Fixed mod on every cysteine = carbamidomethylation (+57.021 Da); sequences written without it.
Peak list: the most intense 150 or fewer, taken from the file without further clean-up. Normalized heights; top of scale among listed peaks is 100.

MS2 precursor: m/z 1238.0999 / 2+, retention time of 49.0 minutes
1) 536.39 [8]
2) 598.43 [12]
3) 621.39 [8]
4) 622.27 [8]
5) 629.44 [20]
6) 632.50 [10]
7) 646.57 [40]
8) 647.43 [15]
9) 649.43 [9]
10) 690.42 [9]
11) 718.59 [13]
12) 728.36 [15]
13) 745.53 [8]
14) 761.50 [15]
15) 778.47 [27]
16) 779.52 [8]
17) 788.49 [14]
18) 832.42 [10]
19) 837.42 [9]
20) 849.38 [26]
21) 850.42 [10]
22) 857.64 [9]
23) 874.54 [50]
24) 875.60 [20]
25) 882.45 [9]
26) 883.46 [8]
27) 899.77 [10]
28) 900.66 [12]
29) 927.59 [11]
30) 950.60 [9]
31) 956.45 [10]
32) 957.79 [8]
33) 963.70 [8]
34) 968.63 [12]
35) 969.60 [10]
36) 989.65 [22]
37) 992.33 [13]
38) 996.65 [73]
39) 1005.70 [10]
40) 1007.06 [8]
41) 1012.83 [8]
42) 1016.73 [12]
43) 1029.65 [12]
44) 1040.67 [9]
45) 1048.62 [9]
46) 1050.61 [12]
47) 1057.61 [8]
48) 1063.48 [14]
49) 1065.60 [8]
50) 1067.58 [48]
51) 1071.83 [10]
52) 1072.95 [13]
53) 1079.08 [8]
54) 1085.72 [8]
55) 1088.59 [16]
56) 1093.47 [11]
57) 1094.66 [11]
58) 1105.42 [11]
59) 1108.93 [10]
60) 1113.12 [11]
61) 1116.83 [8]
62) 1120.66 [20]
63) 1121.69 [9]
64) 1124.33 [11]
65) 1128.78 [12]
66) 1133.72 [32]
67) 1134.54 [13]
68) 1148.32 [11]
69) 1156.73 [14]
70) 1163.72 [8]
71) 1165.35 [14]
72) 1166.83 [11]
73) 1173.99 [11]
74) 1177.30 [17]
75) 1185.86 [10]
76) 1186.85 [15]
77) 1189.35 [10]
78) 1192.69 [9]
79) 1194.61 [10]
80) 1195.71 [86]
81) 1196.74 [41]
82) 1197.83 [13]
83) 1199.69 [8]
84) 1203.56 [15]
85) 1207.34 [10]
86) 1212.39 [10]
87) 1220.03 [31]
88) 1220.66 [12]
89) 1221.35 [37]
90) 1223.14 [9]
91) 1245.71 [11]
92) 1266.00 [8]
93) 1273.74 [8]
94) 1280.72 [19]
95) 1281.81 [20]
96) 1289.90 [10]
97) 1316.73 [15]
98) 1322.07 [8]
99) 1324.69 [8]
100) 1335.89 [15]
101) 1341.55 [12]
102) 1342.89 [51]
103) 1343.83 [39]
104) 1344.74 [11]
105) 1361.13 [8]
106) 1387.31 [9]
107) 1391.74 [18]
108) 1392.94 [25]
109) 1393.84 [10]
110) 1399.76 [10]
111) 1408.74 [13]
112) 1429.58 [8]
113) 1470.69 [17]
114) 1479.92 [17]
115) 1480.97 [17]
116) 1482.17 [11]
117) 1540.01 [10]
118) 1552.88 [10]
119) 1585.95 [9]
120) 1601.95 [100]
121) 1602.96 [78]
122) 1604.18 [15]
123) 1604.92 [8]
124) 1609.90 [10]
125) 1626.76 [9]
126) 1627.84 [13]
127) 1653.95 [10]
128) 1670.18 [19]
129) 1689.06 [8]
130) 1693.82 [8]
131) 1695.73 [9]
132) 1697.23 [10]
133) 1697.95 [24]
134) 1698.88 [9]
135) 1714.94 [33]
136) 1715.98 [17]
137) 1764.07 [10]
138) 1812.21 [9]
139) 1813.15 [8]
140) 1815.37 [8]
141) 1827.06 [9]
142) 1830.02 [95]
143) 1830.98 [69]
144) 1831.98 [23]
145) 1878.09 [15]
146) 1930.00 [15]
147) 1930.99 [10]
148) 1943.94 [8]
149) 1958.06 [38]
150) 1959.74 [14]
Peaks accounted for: 646.57 = y6+ | 874.54 = y8+ +LD | 989.65 = y9+ +D | 1133.72 = y11+ +GS | 1280.72 = y12+ +F | 1408.74 = y13+ +Q | 1479.92 = y14+ +A | 1697.95 = y16+ +AF | 1827.06 = y17+ +E | 536.39 = b4+ | 649.43 = b5+ +L | 778.47 = b6+ +E | 996.65 = b8+ +AF | 1067.58 = b9+ +A | 1195.71 = b10+ +Q | 1342.89 = b11+ +F | 1399.76 = b12+ +G | 1601.95 = b14+ +SD | 1714.94 = b15+ +L | 1830.02 = b16+ +D | 1958.06 = b17+ +Q | 1065.60 = b19++ +AT | 629.44 = y6-NH3+ | 857.64 = y8-NH3+ | 1609.90 = y15-NH3+ | 632.50 = b5-NH3+ | 1050.61 = b9-NH3+ | 621.39 = a5+ | 968.63 = a8+ | 761.50 = y7+ or b6-NH3+ | 647.43 = y6+ isotope | 779.52 = b6+ isotope | 875.60 = y8+ isotope | 1134.54 = y11+ isotope | 1196.74 = b10+ isotope | 1343.83 = b11+ isotope | 1480.97 = y14+ isotope | 1602.96 = b14+ isotope | 1698.88 = y16+ isotope | 1715.98 = b15+ isotope | 1830.98 = b16+ isotope
Rank 1: SYRELEAFAQFGSDLDQATQAK
How sure: 0.99
Lower-ranked matches: none close
Molecular formula: C108H163N29O38
Precursor mass error: +5.6 ppm
Share of listed intensity explained: 49%
Order not fixed by the main ion series: S1-E4, A7-F8, A18-T19, Q20-K22

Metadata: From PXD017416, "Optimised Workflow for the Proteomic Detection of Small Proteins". Organism: Bacillus subtilis subsp. subtilis str. 168. Conditions of this sample: strain: 168 trp+; material: cells (intracellular proteins); extract: Lys-C digest; method: LTQ Orbitrap Elite, CID. Fragmentation mode: CID. The fragment scans are low resolution (about ±0.5 m/z).